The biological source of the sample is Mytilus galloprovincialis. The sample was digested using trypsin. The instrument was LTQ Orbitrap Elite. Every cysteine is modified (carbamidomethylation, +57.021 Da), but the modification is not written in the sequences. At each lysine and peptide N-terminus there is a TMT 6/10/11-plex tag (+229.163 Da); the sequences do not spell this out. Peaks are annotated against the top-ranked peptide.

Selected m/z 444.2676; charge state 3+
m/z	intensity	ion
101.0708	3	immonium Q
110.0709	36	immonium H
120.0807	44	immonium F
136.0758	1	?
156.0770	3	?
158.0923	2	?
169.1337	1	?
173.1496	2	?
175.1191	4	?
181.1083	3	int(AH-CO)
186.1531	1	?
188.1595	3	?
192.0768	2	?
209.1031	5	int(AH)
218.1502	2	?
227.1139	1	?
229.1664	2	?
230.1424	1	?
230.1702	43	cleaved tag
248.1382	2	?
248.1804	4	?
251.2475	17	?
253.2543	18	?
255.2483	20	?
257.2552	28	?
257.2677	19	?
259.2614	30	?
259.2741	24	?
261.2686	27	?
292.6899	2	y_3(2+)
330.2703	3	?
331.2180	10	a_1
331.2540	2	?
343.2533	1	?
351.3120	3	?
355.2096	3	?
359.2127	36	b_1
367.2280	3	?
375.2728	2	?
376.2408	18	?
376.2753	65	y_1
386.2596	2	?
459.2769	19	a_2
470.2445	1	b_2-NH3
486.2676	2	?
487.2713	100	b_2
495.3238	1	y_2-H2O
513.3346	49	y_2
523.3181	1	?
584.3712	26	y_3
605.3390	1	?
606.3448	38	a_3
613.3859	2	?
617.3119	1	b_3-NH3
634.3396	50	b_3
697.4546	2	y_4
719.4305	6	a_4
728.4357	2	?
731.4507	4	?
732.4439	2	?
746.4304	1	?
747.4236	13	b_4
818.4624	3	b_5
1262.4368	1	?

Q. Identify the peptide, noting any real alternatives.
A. EQFIAHK (0.99)

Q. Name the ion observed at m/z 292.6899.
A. m/z 292.6899, ion y_3(2+), the last 3 residues (AHK), charge 2+.

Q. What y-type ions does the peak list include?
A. y1, y2, y3 and y4.

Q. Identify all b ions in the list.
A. b1, b2, b3, b4 and b5.

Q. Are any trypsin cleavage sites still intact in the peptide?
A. Zero.